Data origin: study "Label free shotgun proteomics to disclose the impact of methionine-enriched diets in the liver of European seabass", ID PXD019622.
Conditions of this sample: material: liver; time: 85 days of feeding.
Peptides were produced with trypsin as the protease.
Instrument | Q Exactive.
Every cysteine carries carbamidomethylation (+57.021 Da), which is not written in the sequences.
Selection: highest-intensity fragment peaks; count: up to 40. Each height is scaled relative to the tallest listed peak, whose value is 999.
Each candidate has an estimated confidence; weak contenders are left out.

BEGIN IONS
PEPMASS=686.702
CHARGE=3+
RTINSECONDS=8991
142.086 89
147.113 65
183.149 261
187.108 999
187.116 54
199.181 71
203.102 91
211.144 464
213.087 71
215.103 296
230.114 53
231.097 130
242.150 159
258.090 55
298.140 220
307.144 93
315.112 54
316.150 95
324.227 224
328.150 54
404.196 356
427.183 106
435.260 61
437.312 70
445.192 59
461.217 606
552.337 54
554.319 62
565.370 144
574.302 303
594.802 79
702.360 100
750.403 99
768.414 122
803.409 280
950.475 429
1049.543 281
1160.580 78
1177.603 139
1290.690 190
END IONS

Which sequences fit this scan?
* DVTEPLILQVFTQIGPCK (confidence 99%)

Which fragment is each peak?
a2	187.108
y4	461.217
internal PL	211.144
y8	950.475
y3	404.196
y5	574.302
b2	215.103
y9	1049.543
y7	803.409
internal PL-CO	183.149
internal PLI	324.227
b3-H2O	298.140
y11	1290.690
internal LQ	242.150
internal PLILQ	565.370
y10	1177.603
internal TE	231.097
b7	768.414
b4-H2O	427.183
y6	702.360
b7-H2O	750.403
b3	316.150
y2	307.144
internal TE-CO	203.102
y10-NH3	1160.580
internal TE-H2O	213.087
internal PLIL	437.312
y1	147.113
b4	445.192
internal PC	258.090
internal GPC	315.112
internal TEP	328.150
internal TQ	230.114

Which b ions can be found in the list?
b2, b3, b4 and b7.

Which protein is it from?
Cytotoxic granule associated RNA binding protein TIA1 (A0A8C4E7I9), residues 17 to 34 (not unique: other genes encoding it, 5).

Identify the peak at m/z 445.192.
Peak m/z 445.192 -> b4: the first 4 residues (DVTE), charge 1+.

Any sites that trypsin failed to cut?
No site was missed.